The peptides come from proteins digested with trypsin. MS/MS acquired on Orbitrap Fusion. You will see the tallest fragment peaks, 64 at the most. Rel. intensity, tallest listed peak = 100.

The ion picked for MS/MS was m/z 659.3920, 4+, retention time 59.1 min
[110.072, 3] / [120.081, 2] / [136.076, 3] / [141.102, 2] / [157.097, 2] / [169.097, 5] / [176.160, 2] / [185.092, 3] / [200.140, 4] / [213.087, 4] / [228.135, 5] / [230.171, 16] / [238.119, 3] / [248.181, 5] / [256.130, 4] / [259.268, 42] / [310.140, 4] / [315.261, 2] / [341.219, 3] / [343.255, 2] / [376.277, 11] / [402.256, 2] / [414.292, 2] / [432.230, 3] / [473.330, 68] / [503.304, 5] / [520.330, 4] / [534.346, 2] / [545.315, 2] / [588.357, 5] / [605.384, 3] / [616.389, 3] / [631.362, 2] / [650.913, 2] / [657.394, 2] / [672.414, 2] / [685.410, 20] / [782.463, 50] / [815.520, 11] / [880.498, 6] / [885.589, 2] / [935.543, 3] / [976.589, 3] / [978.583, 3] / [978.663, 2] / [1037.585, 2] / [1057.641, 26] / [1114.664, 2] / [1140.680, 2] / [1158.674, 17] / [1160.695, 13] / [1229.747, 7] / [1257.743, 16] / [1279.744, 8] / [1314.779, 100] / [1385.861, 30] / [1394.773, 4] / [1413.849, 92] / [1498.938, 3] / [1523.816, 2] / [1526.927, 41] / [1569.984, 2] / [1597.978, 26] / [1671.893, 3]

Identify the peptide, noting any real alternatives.
1. (tmt)-ALNK(tmt)GDTVGVIAPASPPDPK(tmt) (firm)

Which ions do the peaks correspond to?
int(AP-CO) = 141.102 | int(VG) = 157.097 | int(AP) = 169.097 | int(SP) = 185.092 | int(LN-CO) = 200.140 | int(PD) = 213.087 | int(LN) = 228.135 | cleaved tag = 230.171 | int(PAS-H2O) = 238.119 | int(PAS) = 256.130 | int(PPD) = 310.140 | int(GVIA) = 341.219 | y(1) = 376.277 | b(2) = 414.292 | y(2) = 473.330 | y(3) = 588.357 | int(K(tmt)GDT) = 631.362 | y(4) = 685.410 | y(5) = 782.463 | b(4) = 885.589 | y(8) = 1037.585 | b(6) = 1057.641 | b(7)-H2O = 1140.680 | b(9) = 1314.779 | a(10) = 1385.861 | b(10) = 1413.849 | a(11) = 1498.938 | b(11) = 1526.927 | a(12) = 1569.984 | b(12) = 1597.978

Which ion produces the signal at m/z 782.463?
m/z 782.463 is identified as y(5), representing the last 5 residues (PPDPK), charge 1+.

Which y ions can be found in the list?
y1, y2, y3, y4, y5 and y8.

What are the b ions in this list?
b2, b4, b6, b9, b10, b11 and b12.

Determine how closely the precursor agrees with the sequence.
m/z calculated: 659.3913. Resulting error: +1.1 ppm.